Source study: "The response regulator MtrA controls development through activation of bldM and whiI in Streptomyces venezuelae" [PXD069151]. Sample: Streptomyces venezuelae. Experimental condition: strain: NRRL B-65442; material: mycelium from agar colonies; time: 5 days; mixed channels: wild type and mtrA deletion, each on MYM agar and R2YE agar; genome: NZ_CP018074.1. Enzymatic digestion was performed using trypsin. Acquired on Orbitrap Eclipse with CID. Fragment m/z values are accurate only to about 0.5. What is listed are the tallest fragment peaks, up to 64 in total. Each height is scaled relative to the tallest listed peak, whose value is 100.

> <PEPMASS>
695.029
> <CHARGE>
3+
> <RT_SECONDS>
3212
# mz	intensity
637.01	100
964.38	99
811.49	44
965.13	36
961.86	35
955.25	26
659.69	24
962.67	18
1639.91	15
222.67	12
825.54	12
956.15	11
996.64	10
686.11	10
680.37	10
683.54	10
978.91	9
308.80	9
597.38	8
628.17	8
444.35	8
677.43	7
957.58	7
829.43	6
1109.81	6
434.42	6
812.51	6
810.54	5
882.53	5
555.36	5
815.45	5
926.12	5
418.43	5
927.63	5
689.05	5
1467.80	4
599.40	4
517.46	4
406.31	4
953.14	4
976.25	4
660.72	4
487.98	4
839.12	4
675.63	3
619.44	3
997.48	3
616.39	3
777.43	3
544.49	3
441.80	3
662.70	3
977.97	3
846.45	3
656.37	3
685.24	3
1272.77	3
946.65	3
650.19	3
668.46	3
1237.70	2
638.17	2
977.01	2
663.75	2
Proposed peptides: {"[TMTpro]-EYVDANLQTEGDLRR": 0.99}
Explained intensity: 46% | Backbone bonds with an ion: 10 of 14 | Protein match: Small ribosomal subunit protein uS13 (rpsM, A0A5P2A5Y0) | Residues: 58-72 | Observed mass: 2082.065 Da
Annotated peaks: y3²⁺ = 222.67; y5²⁺ = 308.80; b1 = 434.42; y3 = 444.35; y8²⁺ = 487.98; y9²⁺ = 544.49; b7²⁺ = 555.36; b2 = 597.38; y5-NH3 = 599.40; y5 = 616.39; b8²⁺ = 619.44; y11²⁺ = 637.01; a3 = 668.46; b4 = 811.49; b4+i = 812.51; y14²⁺ = 825.54; y7 = 846.45; b5 = 882.53; b14²⁺ = 955.25; y8-NH3 = 957.58; b6 = 996.64; b6+i = 997.48; b7 = 1109.81; b8 = 1237.70; y11 = 1272.77; b10 = 1467.80; b12 = 1639.91